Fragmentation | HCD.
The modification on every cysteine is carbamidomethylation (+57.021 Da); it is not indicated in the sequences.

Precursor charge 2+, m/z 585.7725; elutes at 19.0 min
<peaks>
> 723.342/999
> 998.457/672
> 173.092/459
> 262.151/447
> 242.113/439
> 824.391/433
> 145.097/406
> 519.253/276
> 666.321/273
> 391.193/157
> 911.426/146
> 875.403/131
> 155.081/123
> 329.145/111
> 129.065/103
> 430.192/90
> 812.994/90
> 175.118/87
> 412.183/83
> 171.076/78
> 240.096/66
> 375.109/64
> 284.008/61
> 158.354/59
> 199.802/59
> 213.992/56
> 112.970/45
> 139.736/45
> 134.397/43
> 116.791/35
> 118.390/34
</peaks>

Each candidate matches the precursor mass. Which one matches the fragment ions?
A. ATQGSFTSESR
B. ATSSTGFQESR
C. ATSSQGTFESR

The answer is B, ATSSTGFQESR. Matches among the b and y ions: 5 for A, 10 for B and 7 for C.

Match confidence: 99%
Interpreted peaks: 175.118 is y1, 262.151 is y2, 391.193 is y3, 519.253 is y4, 666.321 is y5, 723.342 is y6, 824.391 is y7, 911.426 is y8, 998.457 is y9, 173.092 is b2, 155.081 is b2-H2O, 242.113 is b3-H2O, 329.145 is b4-H2O, 430.192 is b5-H2O, 145.097 is a2